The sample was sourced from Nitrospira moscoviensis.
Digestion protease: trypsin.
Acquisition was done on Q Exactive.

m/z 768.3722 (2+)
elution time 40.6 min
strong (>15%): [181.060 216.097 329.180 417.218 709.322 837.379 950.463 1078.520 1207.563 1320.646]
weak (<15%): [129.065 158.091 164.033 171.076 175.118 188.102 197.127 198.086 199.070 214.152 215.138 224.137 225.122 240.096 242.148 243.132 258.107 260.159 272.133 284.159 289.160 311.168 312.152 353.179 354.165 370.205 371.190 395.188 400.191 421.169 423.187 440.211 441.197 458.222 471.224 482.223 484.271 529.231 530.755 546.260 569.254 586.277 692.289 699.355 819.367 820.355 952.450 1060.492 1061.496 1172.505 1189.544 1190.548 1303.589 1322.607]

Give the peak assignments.
216.097 b2, 837.379 y6, 950.463 y7, 709.322 y5, 1078.520 y8, 1207.563 y9, 329.180 b3, 1320.646 y10, 417.218 y3, 546.260 y4, 371.190 int. QLE, 243.132 int. LE, 175.118 y1, 1061.496 y8-NH3, 199.070 b2-NH3, 353.179 int. QLE-H2O, 820.355 y6-NH3, 289.160 y2, 819.367 y6-H2O, 242.148 int. QL, 240.096 int. EQ-H2O, 215.138 int. LE-CO, 258.107 int. EQ, 440.211 b4-H2O, 458.222 b4, 225.122 int. LE-H2O, 311.168 b3-H2O, 400.191 y3-NH3, 198.086 b2-H2O, 272.133 y2-NH3, 188.102 a2, 1190.548 y9-H2O isotope, 312.152 b3-NH3, 214.152 int. QL-CO, 1189.544 y9-H2O, 586.277 b5, 441.197 b4-NH3, 484.271 int. LEQL, 692.289 y5-NH3, 569.254 b5-NH3, 370.205 int. QLQ, 529.231 y4-NH3, 530.755 y8-H2O 2+, 158.091 y1-NH3, 421.169 int. QYE

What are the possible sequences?
SQLEQLQYEQNR (99%)

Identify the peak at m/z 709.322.
For m/z 709.322, the assignment is y5: the last 5 residues (YEQNR), charge 1+.

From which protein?
Uncharacterized protein (NITMOv2_3166, A0A0K2GF28), residues 72 to 83.

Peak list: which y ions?
y1, y2, y3, y4, y5, y6, y7, y8, y9 and y10.